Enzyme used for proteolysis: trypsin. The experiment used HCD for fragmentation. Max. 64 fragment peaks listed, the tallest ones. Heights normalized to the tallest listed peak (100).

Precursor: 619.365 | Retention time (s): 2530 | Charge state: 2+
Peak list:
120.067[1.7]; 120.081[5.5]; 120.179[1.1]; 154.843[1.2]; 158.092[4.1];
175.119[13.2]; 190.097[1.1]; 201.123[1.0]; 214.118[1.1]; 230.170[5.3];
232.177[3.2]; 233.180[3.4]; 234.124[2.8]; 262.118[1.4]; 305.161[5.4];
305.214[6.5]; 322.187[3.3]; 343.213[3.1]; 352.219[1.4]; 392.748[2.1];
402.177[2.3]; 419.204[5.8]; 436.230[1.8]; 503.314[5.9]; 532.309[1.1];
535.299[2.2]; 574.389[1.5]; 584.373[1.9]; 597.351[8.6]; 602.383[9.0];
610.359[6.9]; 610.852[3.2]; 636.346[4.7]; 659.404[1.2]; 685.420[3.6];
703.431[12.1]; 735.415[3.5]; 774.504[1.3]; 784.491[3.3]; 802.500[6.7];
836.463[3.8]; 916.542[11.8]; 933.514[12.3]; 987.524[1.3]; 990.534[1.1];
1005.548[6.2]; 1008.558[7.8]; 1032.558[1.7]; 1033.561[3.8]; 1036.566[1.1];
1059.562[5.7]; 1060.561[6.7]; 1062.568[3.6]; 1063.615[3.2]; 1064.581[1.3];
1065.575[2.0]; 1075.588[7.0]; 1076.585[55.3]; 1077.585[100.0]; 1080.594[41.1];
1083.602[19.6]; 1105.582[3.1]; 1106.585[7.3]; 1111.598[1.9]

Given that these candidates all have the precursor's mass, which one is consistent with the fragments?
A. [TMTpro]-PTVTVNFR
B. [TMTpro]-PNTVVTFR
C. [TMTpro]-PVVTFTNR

[TMTpro]-PTVTVNFR, labeled A. Matched b and y ions per candidate: 13 for A, 5 for B and 3 for C.

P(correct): 0.99
Marked peaks: immonium F (120.081), y1-17 (158.092), y1 (175.119), y2-17 (305.161), intact tag (305.214), y2 (322.187), y3-17 (419.204), y3 (436.230), b2 (503.314), y4 (535.299), a3 (574.389), b3-18 (584.373), b3 (602.383), prec-18(2+) (610.359), prec-17(2+) (610.852), y5 (636.346), b4-18 (685.420), b4 (703.431), y6 (735.415), a5 (774.504), b5-18 (784.491), b5 (802.500), y7 (836.463), b6 (916.542), b7 (1063.615)